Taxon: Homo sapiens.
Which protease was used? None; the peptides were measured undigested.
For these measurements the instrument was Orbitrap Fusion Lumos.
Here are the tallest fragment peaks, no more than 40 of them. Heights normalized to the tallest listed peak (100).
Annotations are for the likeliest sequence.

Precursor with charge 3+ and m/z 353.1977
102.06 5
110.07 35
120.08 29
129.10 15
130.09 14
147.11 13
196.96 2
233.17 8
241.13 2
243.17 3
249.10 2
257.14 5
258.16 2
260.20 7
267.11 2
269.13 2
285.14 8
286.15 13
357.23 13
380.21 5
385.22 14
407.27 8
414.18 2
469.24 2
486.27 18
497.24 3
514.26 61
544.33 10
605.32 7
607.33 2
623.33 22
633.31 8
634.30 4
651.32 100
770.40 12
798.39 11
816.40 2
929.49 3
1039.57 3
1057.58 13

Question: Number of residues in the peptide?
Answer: 8 residues in total.

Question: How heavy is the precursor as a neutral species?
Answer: Computed: 1056.571 Da. Method: (m/z − 1.00728) × 3.

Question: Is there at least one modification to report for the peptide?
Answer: No, none.

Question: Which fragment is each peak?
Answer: imm(E) 102.06, imm(H) 110.07, imm(F) 120.08, y_1-H2O 129.10, y_1-NH3 130.09, y_1 147.11, y_2-NH3 243.17, int(EH-H2O) 249.10, int(HF-CO) 257.14, a_2 258.16, y_2 260.20, int(EH) 267.11, b_2-NH3 269.13, int(HF) 285.14, b_2 286.15, a_3 357.23, b_3 385.22, y_3 407.27, int(EHF) 414.18, a_4 486.27, b_4-NH3 497.24, b_4 514.26, y_4 544.33, a_5 623.33, b_5-H2O 633.31, b_5-NH3 634.30, b_5 651.32, a_6 770.40, b_6 798.39, parent 1057.58

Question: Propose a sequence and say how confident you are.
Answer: REVEHFLK
Conf.: firm, 99%

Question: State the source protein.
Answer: Monocarboxylate transporter 4 (SLC16A3, O15427), residues 441 to 448.

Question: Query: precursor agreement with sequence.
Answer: Theory gives m/z 353.1978; the error is then -0.3 ppm.

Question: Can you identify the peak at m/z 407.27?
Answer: The ion at m/z 407.27 is y_3, corresponding to the last 3 residues (FLK), charge 1+.